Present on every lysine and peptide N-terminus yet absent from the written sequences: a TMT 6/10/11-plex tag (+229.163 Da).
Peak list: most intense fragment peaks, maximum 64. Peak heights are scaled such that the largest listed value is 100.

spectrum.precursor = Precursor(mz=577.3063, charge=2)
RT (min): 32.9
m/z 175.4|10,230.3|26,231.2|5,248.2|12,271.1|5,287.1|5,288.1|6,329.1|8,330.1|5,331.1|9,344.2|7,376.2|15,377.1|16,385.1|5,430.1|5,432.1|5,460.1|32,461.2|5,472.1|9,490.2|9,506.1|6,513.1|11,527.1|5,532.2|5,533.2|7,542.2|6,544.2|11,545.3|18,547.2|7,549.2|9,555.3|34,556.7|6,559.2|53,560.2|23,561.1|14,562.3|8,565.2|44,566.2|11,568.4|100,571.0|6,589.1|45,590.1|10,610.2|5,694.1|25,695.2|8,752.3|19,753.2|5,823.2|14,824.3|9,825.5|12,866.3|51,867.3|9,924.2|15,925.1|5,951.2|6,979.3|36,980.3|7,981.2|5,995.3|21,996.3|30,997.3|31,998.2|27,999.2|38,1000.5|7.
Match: TEENYIR, probability 0.80; else none of these, probability 0.20
Observed mass: 1152.598 Da
Annotation:
m/z 175.4|10 "n/a",230.3|26 "n/a",231.2|5 "n/a",248.2|12 "n/a",271.1|5 "n/a",287.1|5 "n/a",288.1|6 "y2",329.1|8 "n/a",330.1|5 "n/a",331.1|9 "b1",344.2|7 "n/a",376.2|15 "n/a",377.1|16 "n/a",385.1|5 "n/a",430.1|5 "n/a",432.1|5 "a2",460.1|32 "b2",461.2|5 "b2+i",472.1|9 "n/a",490.2|9 "n/a",506.1|6 "n/a",513.1|11 "n/a",527.1|5 "n/a",532.2|5 "n/a",533.2|7 "n/a",542.2|6 "n/a",544.2|11 "n/a",545.3|18 "n/a",547.2|7 "y4-H2O",549.2|9 "n/a",555.3|34 "n/a",556.7|6 "n/a",559.2|53 "n/a",560.2|23 "n/a",561.1|14 "n/a",562.3|8 "n/a",565.2|44 "y4",566.2|11 "y4+i",568.4|100 "prec-H2O²⁺",571.0|6 "b3-H2O",589.1|45 "b3",590.1|10 "b3+i",610.2|5 "n/a",694.1|25 "y5",695.2|8 "y5+i",752.3|19 "n/a",753.2|5 "n/a",823.2|14 "y6",824.3|9 "y6+i",825.5|12 "n/a",866.3|51 "b5",867.3|9 "b5+i",924.2|15 "n/a",925.1|5 "n/a",951.2|6 "n/a",979.3|36 "b6",980.3|7 "b6+i",981.2|5 "n/a",995.3|21 "n/a",996.3|30 "n/a",997.3|31 "n/a",998.2|27 "n/a",999.2|38 "n/a",1000.5|7 "n/a".

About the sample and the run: Sample origin: Homo sapiens. Experimental condition: strain: WM3918; material: melanoma cells; genotype: CRKL overexpression; extract: anti-V5 immunoprecipitation; multiplexed groups: V5-tagged CRKL bait (6 replicates) and untagged CRKL control (5 replicates). Peptides were produced with trypsin as the protease. Acquisition details: instrument Orbitrap Fusion Lumos, fragmentation CID. Low-resolution MS/MS; allow 0.5 m/z on fragment masses.